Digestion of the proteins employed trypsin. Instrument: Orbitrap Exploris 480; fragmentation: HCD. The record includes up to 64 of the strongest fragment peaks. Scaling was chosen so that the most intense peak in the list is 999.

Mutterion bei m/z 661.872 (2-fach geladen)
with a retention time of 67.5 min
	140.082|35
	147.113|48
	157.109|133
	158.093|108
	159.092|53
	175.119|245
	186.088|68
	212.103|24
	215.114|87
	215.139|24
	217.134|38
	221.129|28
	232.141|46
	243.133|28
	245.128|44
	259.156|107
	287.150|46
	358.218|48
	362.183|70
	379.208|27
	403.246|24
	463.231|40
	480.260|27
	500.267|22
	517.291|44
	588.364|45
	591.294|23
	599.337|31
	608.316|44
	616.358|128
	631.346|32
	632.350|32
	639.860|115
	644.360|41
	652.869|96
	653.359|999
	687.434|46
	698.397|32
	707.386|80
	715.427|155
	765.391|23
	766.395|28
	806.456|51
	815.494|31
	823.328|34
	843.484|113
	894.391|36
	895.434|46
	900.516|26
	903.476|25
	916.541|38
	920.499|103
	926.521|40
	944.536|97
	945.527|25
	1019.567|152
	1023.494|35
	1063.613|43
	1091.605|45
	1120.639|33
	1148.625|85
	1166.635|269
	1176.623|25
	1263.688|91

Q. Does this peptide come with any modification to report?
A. No, none to report.

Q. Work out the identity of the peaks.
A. y1 +R at 175.119, y2 +G at 232.141, y3 +F at 379.208, y4 +T at 480.260, y5 +Q at 608.316, y6 +V at 707.386, y7 +V at 806.456, y8 +N at 920.499, y9 +V at 1019.567, y10 +F at 1166.635, b3 +RFV at 403.246, b4 +N at 517.291, b5 +V at 616.358, b6 +V at 715.427, b6^2 at 358.218, b7 +Q at 843.484, b8 +T at 944.536, b9 +F at 1091.605, b10 +G at 1148.625, y1-H2O at 157.109, y1-NH3 at 158.093, y2-NH3 at 215.114, y3-NH3 at 362.183, y4-NH3 at 463.231, y5-NH3 at 591.294, y8-NH3 at 903.476, b2-NH3 at 287.150, b4-NH3 at 500.267, b5-NH3 at 599.337, b6-NH3 at 698.397, b8-H2O at 926.521, a5 at 588.364, a6 at 687.434, a7 at 815.494, a8 at 916.541, a9 at 1063.613, p-H2O^2 at 652.869, p-NH3^2 at 653.359

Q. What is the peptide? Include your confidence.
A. RFVNVVQTFGR
Estimated probability: 99%
Other contenders: none

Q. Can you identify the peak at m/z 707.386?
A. The ion y6 accounts for m/z 707.386: the last 6 residues (VQTFGR), charge 1+.

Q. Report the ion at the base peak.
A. m/z 653.359 is labelled p-NH3^2, which refers to the whole peptide after loss of ammonia.